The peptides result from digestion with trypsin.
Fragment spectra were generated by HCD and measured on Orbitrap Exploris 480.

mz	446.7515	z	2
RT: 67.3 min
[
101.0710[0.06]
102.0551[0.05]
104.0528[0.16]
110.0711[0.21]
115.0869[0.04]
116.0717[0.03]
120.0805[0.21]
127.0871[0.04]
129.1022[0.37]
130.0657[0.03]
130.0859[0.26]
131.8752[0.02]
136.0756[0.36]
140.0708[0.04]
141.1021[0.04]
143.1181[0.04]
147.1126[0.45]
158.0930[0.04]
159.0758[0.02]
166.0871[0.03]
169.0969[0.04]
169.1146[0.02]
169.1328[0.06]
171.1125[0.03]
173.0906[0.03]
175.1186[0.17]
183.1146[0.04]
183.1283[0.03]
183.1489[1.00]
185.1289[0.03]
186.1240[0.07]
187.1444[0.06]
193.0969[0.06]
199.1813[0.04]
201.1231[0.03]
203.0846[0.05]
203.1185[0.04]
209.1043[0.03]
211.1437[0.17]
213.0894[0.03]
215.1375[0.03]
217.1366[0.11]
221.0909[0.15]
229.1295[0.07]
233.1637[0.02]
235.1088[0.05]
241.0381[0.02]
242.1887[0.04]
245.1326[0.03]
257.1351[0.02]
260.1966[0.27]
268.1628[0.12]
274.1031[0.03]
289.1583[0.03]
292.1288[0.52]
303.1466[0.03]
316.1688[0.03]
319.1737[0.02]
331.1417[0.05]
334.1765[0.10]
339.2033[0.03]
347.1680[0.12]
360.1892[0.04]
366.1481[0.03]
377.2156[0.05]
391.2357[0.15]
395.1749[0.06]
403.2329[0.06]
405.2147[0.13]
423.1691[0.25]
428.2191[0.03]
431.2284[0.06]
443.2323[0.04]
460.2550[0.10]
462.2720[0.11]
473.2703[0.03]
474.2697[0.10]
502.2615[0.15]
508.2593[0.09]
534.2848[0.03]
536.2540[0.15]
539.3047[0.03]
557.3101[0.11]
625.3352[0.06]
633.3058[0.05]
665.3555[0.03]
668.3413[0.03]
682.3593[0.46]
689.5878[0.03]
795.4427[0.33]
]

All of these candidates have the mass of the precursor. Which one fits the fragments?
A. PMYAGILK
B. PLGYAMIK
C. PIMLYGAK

Answer: B, PLGYAMIK.

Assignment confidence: 99%
Peaks accounted for:
183.1489: a2
292.1288: int. GYA
682.3593: y6
147.1126: y1
129.1022: y1-H2O
136.0756: immonium Y
795.4427: y7
260.1966: y2
130.0859: y1-NH3
423.1691: int. GYAM
211.1437: b2
104.0528: immonium M
391.2357: y3
502.2615: b5
221.0909: int. GY
405.2147: int. LGYA
268.1628: b3
462.2720: y4
217.1366: int. MI-CO
474.2697: a5
334.1765: int. LGY
193.0969: int. GY-CO
625.3352: y5
431.2284: b4
403.2329: a4
203.0846: int. AM
235.1088: int. YA
633.3058: b6
143.1181: int. LG-CO
366.1481: int. YAM
245.1326: int. MI
171.1125: int. LG
316.1688: int. AMI